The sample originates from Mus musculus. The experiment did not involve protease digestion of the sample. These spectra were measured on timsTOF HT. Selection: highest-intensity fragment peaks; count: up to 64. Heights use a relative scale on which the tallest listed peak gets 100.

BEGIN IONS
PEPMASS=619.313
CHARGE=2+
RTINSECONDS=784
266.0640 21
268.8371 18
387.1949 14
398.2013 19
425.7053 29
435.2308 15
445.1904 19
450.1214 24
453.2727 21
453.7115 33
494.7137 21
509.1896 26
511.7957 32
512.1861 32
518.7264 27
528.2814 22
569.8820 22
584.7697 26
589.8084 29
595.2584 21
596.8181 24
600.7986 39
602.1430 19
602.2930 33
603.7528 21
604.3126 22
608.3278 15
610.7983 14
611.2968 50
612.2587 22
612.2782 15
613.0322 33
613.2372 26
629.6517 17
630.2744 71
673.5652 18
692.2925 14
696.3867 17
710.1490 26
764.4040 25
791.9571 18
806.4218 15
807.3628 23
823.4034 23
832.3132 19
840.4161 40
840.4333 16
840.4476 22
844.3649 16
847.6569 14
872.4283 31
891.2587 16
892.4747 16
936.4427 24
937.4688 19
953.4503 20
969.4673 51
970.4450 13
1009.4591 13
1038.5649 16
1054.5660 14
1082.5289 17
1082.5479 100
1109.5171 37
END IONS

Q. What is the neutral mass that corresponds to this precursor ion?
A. The expression (m/z − 1.00728) × 2 evaluates to 1236.611 Da.

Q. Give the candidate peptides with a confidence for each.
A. KGDNQSPIELH
Assignment confidence: 99%

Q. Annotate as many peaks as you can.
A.
- 398.2013: y3+
- 610.7983: precursor-NH3++
- 630.2744: b6+
- 840.4161: b8+
- 937.4688: y8+
- 969.4673: b9+
- 1082.5479: b10+
- 1109.5171: y10+

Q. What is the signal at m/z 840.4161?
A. m/z 840.4161, ion b8+, the first 8 residues (KGDNQSPI), charge 1+.